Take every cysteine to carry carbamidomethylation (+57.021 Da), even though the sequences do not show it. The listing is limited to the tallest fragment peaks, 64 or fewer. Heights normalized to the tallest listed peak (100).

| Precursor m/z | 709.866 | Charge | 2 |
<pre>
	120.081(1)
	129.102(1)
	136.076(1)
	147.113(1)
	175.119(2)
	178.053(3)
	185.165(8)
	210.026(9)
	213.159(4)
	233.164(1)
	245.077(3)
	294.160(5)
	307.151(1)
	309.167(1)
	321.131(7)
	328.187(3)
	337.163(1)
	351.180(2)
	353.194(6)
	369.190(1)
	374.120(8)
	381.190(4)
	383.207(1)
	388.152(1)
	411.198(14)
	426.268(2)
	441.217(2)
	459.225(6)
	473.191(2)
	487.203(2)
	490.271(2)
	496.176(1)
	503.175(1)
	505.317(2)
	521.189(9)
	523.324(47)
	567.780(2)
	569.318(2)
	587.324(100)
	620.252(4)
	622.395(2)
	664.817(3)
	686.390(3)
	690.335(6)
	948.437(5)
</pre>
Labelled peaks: y1 +K (147.113) | y4 +PVM(ox) (490.271) | y5 +P (587.324) | y6 +V (686.390) | b2 +IV (213.159) | b3 +D (328.187) | y1-H2O (129.102) | y4-CH4SO (426.268) | y5-CH4SO (523.324) | y6-CH4SO (622.395) | a2 (185.165) | internal-DE (245.077) | internal-DEE (374.120) | internal-PPVM(ox) (441.217) | internal-VDEE (473.191) | internal-DEEF (521.189) | Imm-F (120.081)
Suggested sequence: IVDEEFVPPVM(ox)K
Assignment confidence: 99%
Modifications: oxidation on M11 | Elemental formula: C65H103N13O20S | Calculated mass: 1417.7163 Da | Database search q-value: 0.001 | Protein's organism: Chlamydomonas reinhardtii | Precursor neutral mass: 1417.717 Da | Stretches of unproven order: I1-V2, E4-F6, P9-M11

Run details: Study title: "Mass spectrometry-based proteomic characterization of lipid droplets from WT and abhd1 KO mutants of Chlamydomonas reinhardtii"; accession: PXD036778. The sample was obtained from Chlamydomonas reinhardtii. The sample: material: isolated lipid droplets; treatment: nitrogen starvation; genotype: abhd1-1 knockout. The digestion used trypsin. Instrument: Q Exactive HF.